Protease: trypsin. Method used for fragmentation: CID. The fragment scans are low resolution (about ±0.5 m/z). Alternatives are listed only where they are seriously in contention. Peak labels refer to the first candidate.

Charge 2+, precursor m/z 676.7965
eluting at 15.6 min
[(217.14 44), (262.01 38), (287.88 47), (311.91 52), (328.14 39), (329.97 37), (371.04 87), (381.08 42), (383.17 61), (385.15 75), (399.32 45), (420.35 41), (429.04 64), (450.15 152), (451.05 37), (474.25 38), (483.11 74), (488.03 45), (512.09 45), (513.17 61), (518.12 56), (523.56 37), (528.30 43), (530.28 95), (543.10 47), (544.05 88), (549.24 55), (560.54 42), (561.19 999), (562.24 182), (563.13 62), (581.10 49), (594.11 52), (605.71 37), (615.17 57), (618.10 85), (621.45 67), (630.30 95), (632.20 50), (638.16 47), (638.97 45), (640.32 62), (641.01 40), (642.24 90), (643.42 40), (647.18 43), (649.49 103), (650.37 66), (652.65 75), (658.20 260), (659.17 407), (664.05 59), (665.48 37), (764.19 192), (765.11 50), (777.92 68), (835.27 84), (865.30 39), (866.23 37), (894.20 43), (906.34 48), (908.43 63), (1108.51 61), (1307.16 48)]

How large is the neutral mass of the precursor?
1351.578 Da, the result of (m/z minus 1.00728) times 2.

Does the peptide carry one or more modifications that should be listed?
No modification to report.

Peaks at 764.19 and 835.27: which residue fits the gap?
The step is 71.08; alanine (A) has residue mass 71.04 and matches it.

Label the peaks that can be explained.
  549.24 y5
  764.19 y7 +SQ
  835.27 y8 +A
  906.34 y9 +A
  1108.51 y11 +TT
  518.12 b5
  328.14 b3-H2O
  429.04 b4-H2O
  658.20 b7-H2O
  217.14 a2
  561.19 a6
  659.17 y6-H2O or b7-NH3
  765.11 y7 M+1

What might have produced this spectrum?
EDTTAASQEDTGK (0.99)

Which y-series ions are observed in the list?
y5, y7, y8, y9 and y11.

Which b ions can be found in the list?
b5.